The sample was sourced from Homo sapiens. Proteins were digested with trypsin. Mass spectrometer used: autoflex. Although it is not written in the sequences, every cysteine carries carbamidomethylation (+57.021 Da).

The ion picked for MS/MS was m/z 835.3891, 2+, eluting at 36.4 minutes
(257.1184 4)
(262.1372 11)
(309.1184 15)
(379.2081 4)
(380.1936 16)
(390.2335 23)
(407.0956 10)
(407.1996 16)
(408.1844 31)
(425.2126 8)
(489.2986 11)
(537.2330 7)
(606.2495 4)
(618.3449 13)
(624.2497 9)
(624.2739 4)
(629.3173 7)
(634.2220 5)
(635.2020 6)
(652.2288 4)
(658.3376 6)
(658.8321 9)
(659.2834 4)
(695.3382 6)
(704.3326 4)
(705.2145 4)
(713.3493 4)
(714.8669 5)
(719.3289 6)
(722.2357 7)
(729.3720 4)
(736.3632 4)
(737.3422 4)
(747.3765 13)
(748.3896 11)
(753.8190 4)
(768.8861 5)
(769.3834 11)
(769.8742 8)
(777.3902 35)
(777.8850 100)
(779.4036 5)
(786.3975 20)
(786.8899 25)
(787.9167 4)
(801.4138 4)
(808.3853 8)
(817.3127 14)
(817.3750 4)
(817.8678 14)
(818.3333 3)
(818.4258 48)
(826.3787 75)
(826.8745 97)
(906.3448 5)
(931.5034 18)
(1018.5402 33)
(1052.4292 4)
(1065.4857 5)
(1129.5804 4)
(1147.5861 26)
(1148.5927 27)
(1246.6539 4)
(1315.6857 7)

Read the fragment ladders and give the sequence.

The precursor has m/z 835.3891 and charge 2+, which gives a neutral mass of 1668.764 Da.

y series, reading in from the C-terminus, initial value water plus a proton (19.018):
y2 262.1372: +243.1194 = a gap that could be D + K, or G + W, or R + S
y3 390.2335: +128.0963 = K
y4 489.2986: +99.0651 = V
y5 618.3449: +129.0463 = E
y6 747.3765: +129.0316 = E
y7 818.4258: +71.0493 = A
y8 931.5034: +113.0776 = L/I
y9 1018.5402: +87.0368 = S
y10 1147.5861: +129.0459 = E
y11 1246.6539: +99.0678 = V
Final y -> MH+: 423.12 = an unassigned stretch

b ions: N-terminus first, starting mass one proton (1.007):
b ion 652.2288: +651.2215 = an unassigned stretch
b ion 1052.4292: +400.2004 = an unassigned stretch

Result: [gap 423.12]VESLAEEVK[gap 243.1194], incomplete where a mass is shown. Read L as L or I.

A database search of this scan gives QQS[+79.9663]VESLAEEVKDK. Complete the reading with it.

Gap 423.12 -> QQS[+79.9663] (423.116)
Gap 243.1194 -> DK (243.122)
Total: 1668.761 Da calculated, 1668.764 Da from the precursor.

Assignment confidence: almost certain, 99%
Peaks accounted for:
262.1372	y2
390.2335	y3
407.0956	b3-NH3
425.2126	b4-H3PO4
489.2986	y4
618.3449	y5
634.2220	b5-H2O
635.2020	b5-NH3
652.2288	b5
658.3376	y12-H3PO4^2+
713.3493	b13-H3PO4^2+
722.2357	b6-NH3
729.3720	y6-H2O
747.3765	y6
753.8190	b13-NH3^2+
786.3975	precursor-H3PO4^2+
801.4138	y7-NH3
818.4258	y7
826.3787	precursor-H2O^2+
826.8745	precursor-NH3^2+
906.3448	b8-NH3
931.5034	y8
1018.5402	y9
1052.4292	b9
1129.5804	y10-H2O
1147.5861	y10
1148.5927	y10 M+1
1246.6539	y11
1315.6857	y12-H3PO4